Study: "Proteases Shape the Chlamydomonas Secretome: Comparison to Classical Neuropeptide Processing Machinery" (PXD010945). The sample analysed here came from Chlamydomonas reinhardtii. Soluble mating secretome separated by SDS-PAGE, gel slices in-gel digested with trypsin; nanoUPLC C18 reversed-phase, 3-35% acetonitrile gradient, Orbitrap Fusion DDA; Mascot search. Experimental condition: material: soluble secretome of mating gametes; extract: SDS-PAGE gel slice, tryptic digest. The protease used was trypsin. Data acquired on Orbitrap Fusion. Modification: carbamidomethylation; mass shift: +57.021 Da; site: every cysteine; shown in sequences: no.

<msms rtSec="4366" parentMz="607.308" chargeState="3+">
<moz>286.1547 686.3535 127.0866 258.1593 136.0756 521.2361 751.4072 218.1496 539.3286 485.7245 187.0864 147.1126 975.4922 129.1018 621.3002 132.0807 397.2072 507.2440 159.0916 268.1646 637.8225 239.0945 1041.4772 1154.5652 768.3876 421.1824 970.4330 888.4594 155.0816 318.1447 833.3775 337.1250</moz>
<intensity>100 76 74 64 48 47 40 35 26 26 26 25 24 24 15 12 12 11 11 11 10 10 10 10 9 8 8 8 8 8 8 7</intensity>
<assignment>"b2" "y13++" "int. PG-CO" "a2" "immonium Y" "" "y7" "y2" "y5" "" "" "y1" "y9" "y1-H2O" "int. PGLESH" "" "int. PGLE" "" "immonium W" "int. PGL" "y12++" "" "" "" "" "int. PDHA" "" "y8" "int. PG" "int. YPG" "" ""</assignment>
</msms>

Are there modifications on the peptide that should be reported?
No.

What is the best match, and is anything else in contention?
  VWYPGLESHPDHAIAK: almost certain, 99%

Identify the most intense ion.
The ion b2 accounts for m/z 286.1547: the first 2 residues (VW), charge 1+.

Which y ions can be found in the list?
y1, y2, y5, y7, y8, y9, y12 and y13.

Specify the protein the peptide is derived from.
plant cystathionine gamma-synthase (CHLRE_03g144627v5, A8J355), residues 357 to 372.